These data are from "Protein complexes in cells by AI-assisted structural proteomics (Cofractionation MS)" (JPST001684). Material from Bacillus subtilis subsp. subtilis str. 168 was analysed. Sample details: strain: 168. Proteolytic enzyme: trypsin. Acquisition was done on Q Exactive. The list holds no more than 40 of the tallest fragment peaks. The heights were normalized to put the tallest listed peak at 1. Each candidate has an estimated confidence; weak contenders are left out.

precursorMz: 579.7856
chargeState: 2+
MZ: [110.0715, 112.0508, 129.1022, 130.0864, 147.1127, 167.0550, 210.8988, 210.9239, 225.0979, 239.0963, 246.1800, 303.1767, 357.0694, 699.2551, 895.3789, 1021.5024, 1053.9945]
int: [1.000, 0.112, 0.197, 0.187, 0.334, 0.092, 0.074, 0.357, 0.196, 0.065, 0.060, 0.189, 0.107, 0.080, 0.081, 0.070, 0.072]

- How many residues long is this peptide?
  Its length is 10 residues.

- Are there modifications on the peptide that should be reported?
  The answer is no.

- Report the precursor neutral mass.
  1157.557 Da, obtained as 2 × (m/z − 1.00728).

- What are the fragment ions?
  110.0715 immonium H; 129.1022 y1-H2O; 130.0864 y1-NH3; 147.1127 y1; 225.0979 b2; 246.1800 y2; 699.2551 b6; 895.3789 b8-H2O; 1021.5024 y9

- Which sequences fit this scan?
  HSESEEITVK (prob. 99%)

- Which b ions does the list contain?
  b2 and b6.

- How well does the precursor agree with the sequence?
  The m/z should be 579.7855 in theory, so the error is +0.2 ppm.